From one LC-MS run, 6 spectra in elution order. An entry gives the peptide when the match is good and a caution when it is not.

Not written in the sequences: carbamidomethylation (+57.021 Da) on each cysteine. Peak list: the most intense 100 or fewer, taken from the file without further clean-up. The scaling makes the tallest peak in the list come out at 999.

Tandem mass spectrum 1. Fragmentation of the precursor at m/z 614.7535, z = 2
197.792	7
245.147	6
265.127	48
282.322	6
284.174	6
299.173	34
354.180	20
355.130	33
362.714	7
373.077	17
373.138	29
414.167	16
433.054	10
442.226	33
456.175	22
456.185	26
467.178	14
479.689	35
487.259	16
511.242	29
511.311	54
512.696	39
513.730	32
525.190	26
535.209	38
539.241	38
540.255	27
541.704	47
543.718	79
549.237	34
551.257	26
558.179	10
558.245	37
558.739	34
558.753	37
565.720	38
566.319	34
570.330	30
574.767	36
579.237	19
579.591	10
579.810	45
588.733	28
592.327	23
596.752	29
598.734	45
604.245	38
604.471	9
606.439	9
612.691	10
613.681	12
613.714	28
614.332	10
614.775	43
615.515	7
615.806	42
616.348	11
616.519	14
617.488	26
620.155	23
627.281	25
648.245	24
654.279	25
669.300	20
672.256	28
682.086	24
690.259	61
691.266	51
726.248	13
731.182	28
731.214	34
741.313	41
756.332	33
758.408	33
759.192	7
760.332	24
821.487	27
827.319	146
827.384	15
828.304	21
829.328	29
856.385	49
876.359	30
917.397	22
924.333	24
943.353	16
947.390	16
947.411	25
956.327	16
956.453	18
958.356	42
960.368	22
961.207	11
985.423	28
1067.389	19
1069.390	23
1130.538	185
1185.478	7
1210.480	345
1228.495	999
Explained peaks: y5 at 690.259, y6 +H at 827.319, y6^2 at 414.167, y7 +M at 958.356, y7^2 at 479.689, y8^2 +Q at 543.718, y9^2 +A at 579.237, b5 at 539.241, y5-H2O at 672.256, y8-NH3 at 1069.390, y8-NH3^2 at 535.209, parent at 1228.495, y5 isotope at 691.266
Interpretation: AAQMHSGY[Phospho]QR (probable)
Precursor mass error: +5.6 ppm; Protein's organism: Homo sapiens

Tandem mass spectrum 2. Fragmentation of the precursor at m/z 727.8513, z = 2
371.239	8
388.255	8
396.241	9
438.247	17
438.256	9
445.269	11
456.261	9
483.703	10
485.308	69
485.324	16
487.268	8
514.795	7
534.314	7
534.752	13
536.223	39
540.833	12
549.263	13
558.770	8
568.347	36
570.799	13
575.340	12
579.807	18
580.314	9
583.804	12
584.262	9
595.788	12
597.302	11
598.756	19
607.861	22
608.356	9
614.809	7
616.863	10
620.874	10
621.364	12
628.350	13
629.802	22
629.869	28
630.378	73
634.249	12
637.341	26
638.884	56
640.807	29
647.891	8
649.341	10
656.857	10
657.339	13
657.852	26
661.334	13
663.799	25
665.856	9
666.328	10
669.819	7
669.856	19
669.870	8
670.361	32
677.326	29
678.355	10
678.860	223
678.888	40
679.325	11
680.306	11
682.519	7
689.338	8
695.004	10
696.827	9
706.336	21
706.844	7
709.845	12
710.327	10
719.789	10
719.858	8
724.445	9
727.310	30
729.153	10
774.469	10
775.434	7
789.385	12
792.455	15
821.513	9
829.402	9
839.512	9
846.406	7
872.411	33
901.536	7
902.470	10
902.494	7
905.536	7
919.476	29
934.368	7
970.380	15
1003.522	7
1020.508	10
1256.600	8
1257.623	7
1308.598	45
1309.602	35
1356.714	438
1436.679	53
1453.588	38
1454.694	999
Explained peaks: y3 +QLK at 388.255, y4 +P at 485.308, y5 +T[Phospho] at 666.328, y7 +PR at 919.476, y8 +T at 1020.508, y10^2 +PR at 637.341, b4 at 536.223, b6 +PR at 789.385, b7 +T[Phospho] at 970.380, b10 +PQL at 1308.598, y5-H3PO4 at 568.347, y6-H3PO4 at 724.445, y7-H3PO4 at 821.513, y9-H2O^2 at 579.807, b4-H3PO4 at 438.247, b7-H3PO4 at 872.411, b9-H3PO4^2 at 549.263, parent-H3PO4^2 at 678.860, parent at 1454.694, y9-H2O^2 isotope at 580.314, b10 isotope at 1309.602
Interpretation: T[Phospho]PRTPRT[Phospho]PQLK (uncertain); TPRT[Phospho]PRT[Phospho]PQLK (outside chance)
Localization is not certain.
Protein's organism: Homo sapiens

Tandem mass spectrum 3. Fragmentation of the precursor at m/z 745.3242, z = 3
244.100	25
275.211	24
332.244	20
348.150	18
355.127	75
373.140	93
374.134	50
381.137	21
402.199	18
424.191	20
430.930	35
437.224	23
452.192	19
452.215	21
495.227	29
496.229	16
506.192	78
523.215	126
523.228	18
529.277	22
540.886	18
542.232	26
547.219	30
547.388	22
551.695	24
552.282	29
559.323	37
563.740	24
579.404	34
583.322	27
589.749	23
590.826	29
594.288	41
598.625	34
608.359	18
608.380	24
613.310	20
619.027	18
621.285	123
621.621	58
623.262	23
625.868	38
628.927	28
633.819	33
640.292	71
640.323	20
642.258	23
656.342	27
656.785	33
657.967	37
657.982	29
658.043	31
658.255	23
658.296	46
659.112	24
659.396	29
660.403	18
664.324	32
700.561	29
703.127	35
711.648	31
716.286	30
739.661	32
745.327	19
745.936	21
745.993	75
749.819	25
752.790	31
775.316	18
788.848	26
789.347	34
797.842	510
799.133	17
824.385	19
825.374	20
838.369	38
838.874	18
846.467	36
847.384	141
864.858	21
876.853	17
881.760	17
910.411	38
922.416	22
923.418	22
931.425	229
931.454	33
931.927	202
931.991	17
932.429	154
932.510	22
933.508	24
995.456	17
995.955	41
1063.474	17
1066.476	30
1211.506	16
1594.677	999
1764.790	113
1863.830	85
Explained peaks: y2 +KK at 275.211, y7 at 910.411, y14 at 1594.677, y14^2 at 797.842, y15^2 +V at 847.384, y16 +A at 1764.790, y17^2 +P at 931.425, y17^3 at 621.285, y18^2 +Q at 995.456, b3 +EDQ at 373.140, b6 +PAV at 640.292, b9 +PGE at 923.418, y14-H2O^2 at 788.848, y14-NH3^2 at 789.347, y15-H2O^2 at 838.369, y17-H2O^2 at 922.416, b3-H2O at 355.127, b5-H2O at 523.215, b6-NH3 at 623.262, parent-NH3^3 at 739.661, parent^3 at 745.327, y17^3 isotope at 621.621, y15-H2O^2 isotope at 838.874, y17^2 isotope at 931.927, y17^2 2nd isotope at 932.429
Interpretation: EDQPAVPGETQGDSY[Phospho]FTGKK (probable)
Precursor mass error: -3.1 ppm; Protein's organism: Homo sapiens

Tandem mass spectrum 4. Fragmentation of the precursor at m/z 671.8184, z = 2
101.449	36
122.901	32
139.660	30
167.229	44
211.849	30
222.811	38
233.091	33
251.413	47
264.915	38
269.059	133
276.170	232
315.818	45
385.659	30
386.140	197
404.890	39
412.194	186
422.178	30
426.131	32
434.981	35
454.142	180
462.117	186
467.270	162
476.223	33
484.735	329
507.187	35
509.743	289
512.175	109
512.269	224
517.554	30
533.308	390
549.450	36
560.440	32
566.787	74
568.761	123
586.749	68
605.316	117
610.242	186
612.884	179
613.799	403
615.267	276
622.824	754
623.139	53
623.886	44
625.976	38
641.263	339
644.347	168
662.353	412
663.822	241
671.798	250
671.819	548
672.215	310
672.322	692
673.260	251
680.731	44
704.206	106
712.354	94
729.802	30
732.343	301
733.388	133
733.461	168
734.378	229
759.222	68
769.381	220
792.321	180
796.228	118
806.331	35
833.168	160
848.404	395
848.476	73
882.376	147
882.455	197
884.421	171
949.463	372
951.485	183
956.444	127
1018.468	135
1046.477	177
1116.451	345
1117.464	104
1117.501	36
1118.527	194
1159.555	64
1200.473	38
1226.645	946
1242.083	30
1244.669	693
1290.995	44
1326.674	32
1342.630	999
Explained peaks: y2 +TR at 276.170, y5 +AVS at 533.308, y6 +E at 662.353, y7 +A at 733.388, y8 +D at 848.404, y9 +T at 949.463, y10 +S[Phospho] at 1116.451, y11^2 +L at 615.267, b5 at 610.242, y6-H2O at 644.347, y10-H3PO4 at 1018.468, y10-H3PO4^2 at 509.743, b5-H3PO4 at 512.269, b7-H3PO4 at 712.354, b7-H2O at 792.321, b9-H3PO4 at 882.455, parent-H3PO4^2 at 622.824, parent^2 at 671.819, parent at 1342.630, parent^2 isotope at 672.322, y10 isotope at 1117.464
Interpretation: LLS[Phospho]TDAEAVSTR (secure)
Precursor mass error: +3.4 ppm; Protein's organism: Homo sapiens

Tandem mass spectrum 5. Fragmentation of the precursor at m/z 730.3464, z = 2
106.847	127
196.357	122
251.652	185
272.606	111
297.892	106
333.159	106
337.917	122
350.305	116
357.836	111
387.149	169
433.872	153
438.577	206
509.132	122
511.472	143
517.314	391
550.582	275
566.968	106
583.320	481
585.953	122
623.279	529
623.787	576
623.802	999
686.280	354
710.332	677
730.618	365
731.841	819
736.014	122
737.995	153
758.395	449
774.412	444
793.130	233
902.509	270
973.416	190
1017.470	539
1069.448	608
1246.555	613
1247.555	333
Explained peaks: y5 at 517.314, y7 +QE at 774.412, y10^2 +VEY[Phospho] at 623.279, b5 at 686.280
Interpretation: TLVEY[Phospho]QELTGAR (probable)
Precursor mass error: +1.8 ppm

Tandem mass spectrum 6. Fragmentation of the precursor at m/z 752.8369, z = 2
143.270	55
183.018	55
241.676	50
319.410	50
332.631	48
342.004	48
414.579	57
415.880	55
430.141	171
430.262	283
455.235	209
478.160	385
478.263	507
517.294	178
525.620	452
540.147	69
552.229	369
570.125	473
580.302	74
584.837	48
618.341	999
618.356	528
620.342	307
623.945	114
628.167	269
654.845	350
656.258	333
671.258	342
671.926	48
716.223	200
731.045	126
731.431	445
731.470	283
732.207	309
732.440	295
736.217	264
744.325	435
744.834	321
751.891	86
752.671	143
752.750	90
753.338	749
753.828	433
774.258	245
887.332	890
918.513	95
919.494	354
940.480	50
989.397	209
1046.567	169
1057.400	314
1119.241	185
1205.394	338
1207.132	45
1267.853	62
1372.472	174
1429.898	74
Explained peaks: y4 at 430.262, y5 +S at 517.294, y6 +T at 618.341, y7 +I at 731.431, b5 at 774.258, b6 +I at 887.332, b8-H2O at 1057.400, parent-NH3^2 at 744.325, y7 isotope at 732.440
Interpretation: S[Phospho]EYQWITSPSVK (uncertain); SEY[Phospho]QWITSPSVK (outside chance)
Localization is not certain.
Protein's organism: Homo sapiens

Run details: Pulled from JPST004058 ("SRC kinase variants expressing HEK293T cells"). Taxonomy: Homo sapiens. Sample details: strain: HEK293T; material: cell lysate; extract: TiO2 phosphopeptide enrichment. Digestion was done with trypsin.